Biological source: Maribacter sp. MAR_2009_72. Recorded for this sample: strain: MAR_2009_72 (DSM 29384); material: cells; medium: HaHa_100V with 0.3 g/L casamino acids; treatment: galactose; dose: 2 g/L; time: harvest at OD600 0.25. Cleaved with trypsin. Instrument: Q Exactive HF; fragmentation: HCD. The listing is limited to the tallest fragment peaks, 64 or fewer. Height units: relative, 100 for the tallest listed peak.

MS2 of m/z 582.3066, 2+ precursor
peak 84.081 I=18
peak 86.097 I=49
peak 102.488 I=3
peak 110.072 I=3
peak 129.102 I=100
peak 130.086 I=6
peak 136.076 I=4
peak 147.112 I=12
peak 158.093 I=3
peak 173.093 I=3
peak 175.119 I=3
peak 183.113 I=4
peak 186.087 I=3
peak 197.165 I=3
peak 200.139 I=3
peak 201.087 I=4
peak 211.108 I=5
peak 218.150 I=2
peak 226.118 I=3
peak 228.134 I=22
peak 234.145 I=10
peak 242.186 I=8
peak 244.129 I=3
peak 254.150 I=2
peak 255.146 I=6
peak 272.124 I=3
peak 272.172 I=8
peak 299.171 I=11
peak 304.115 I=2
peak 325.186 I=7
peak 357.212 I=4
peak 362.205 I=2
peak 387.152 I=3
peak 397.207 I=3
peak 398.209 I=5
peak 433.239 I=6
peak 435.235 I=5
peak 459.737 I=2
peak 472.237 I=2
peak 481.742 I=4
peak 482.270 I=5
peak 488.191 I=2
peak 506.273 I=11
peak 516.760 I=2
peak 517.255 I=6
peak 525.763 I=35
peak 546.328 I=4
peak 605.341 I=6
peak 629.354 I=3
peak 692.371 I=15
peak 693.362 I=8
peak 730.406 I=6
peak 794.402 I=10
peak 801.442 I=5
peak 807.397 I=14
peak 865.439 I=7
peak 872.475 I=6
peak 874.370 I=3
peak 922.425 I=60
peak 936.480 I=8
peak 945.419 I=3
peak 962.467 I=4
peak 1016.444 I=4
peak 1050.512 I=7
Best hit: INAATM[Oxidation]IAQSK, 0.70; INAATM[Oxidation]LAQSK, 0.25
Peaks accounted for for the first candidate:
  147.112 y1 +K
  234.145 y2 +S
  362.205 y3 +Q
  433.239 y4 +A
  546.328 y5 +I
  693.362 y6 +M[Oxidation]
  794.402 y7 +T
  865.439 y8 +A
  936.480 y9 +A
  1050.512 y10 +N
  525.763 y10++
  228.134 b2 +IN
  299.171 b3 +A
  129.102 y1-H2O
  130.086 y1-NH3
  730.406 y7-CH4SO
  801.442 y8-CH4SO
  459.737 y9-H2O++
  516.760 y10-H2O++
  517.255 y10-NH3++
  211.108 b2-NH3
  200.139 a2
  226.118 internal AAT-H2O
  244.129 internal AAT
  84.081 imm(K-NH3)
  86.097 imm(L/I)
Probable co-eluting peptide: IKDDSVAYPR (2+, m/z 582.31): y1 175.119, b2 242.186, y2 272.172, b3 357.212, y3 435.235, b4 472.237, y4 506.273, y5 605.341, y6 692.371, y7 807.397, y8 922.425